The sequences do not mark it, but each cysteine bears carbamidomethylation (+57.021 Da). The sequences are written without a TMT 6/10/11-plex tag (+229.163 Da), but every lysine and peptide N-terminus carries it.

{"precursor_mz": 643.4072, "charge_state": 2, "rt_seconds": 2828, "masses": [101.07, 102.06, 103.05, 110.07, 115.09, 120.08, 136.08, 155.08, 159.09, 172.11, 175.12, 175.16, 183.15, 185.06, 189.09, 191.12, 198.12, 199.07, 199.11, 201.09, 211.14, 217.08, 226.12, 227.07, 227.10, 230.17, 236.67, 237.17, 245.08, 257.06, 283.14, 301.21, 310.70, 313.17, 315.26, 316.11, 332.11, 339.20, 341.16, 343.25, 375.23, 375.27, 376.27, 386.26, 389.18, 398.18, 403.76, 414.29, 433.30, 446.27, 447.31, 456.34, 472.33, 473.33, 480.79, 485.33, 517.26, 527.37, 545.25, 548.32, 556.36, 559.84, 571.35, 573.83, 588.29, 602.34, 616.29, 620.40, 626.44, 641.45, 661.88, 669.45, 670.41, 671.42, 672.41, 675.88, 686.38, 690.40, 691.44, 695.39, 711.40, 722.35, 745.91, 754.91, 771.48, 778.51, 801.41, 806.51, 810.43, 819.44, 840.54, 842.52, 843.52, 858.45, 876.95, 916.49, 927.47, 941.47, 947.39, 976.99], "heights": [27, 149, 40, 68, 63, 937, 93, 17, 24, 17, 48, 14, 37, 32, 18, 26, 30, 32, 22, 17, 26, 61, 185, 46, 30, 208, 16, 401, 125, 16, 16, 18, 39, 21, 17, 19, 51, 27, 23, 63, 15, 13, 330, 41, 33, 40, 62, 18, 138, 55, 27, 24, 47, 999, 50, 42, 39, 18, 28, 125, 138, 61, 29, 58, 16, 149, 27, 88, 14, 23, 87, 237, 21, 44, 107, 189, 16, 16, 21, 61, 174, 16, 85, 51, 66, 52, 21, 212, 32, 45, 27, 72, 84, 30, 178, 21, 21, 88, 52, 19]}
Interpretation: ALLVVDAISR
ID confidence: 0.90
Molecular formula: C55[13C]4H105N14[15N]O16 | Calculated mass: 1284.7968 Da | Precursor error: +2.3 ppm | Explained intensity: 5% | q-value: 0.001 | Species: Oceanidesulfovibrio marinus | Residues the ladder does not order: V5-D6, I8-S9
Fragment annotation:
y1 +R	175.12
y3 +IS	375.23
y4 +A	446.27
b1 +A	301.21
b2 +L	414.29
b3 +L	527.37
b4 +V	626.44
b6 +VD	840.54
tag ion	230.17
Likely co-fragmented peptide: GVVAIHPGWGFASEDEAFPK/4 at m/z 643.85, with y1 376.27, b2 386.26, y2 473.33, b3 485.33, b4 556.36, y3 620.40, b5 669.45, b6 806.51

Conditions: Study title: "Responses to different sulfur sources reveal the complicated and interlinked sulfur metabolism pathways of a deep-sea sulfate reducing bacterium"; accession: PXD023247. Organism(s): Oceanidesulfovibrio marinus. Recorded for this sample: run type: fraction series; strain: CS1; material: cells. The digestion used trypsin. These are HCD spectra acquired on Q Exactive Plus.